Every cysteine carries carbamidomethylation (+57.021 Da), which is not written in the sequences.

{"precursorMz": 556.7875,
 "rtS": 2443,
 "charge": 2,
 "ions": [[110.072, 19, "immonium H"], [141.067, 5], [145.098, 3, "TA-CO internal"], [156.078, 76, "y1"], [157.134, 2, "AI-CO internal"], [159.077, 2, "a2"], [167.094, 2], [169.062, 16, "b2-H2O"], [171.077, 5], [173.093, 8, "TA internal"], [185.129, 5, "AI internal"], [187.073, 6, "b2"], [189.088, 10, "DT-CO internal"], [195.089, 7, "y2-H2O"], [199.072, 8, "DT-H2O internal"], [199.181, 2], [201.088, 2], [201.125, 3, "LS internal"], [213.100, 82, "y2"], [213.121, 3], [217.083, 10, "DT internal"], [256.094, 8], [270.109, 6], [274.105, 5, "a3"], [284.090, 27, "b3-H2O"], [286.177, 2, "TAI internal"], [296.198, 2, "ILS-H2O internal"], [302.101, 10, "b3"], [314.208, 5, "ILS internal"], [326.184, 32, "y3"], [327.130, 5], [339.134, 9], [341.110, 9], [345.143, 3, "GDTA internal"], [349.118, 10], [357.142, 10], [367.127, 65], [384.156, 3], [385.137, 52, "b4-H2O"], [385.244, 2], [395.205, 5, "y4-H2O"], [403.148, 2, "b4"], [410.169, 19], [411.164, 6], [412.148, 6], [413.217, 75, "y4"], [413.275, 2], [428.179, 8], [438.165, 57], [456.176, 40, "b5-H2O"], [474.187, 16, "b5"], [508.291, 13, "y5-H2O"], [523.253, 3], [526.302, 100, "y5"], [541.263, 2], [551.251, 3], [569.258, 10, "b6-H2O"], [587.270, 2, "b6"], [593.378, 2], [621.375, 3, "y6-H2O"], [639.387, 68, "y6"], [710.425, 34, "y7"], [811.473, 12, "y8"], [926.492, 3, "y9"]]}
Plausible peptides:
- EGDTAILSLGH, 0.99
PTMs: none | Formula: C47H77N13O18 | Precursor error: +8.5 ppm | Cleavages seen: 9 of 10 | From protein: tRNA (adenine(58)-N(1))-methyltransferase catalytic subunit TRMT61A (TRMT61A, Q96FX7) | Protein's organism: Homo sapiens | Observed mass: 1111.560 Da

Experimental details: This one is from Homo sapiens. Fragmentation used: HCD.